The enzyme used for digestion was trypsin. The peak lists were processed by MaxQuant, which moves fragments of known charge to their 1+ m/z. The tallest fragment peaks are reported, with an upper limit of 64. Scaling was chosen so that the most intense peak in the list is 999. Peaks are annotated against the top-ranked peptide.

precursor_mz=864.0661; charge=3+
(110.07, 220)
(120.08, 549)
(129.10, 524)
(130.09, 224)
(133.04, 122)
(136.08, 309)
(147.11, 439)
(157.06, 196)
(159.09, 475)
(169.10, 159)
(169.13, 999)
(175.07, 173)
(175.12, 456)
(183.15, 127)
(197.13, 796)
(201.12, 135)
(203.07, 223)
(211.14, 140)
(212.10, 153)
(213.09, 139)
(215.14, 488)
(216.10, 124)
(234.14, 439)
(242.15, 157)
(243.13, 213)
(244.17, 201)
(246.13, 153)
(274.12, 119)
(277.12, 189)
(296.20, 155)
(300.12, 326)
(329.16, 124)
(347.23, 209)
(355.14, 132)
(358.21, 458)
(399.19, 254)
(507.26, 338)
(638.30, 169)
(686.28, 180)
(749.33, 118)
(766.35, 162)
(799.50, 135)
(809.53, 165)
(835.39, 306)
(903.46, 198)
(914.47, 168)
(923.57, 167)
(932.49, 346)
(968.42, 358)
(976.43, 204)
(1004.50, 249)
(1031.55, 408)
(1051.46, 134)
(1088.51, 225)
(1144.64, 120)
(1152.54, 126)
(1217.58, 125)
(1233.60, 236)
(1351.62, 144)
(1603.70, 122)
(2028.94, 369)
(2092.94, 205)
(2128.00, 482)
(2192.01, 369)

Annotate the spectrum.
147.11 is y1, 234.14 is y2, 347.23 is y3, 507.26 is y4, 638.30 is y5, 766.35 is y6, 968.42 is y8, 2092.94 is y17, 2192.01 is y18, 203.07 is b2, 300.12 is b3, 399.19 is b4, 1233.60 is b11, 129.10 is y1-H2O, 130.09 is y1-NH3, 749.33 is y6-NH3, 2028.94 is y17-CH4SO, 2128.00 is y18-CH4SO, 175.07 is a2, 296.20 is PVV internal, 133.04 is imm C(cam), 136.08 is imm Y

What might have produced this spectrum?
SDPVVSYRETVIEM[Oxidation]SDQMC[Carbamidomethyl]LSK
Confidence: near certain, 99%
Alternative assignments: none in contention

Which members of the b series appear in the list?
b2, b3, b4 and b11.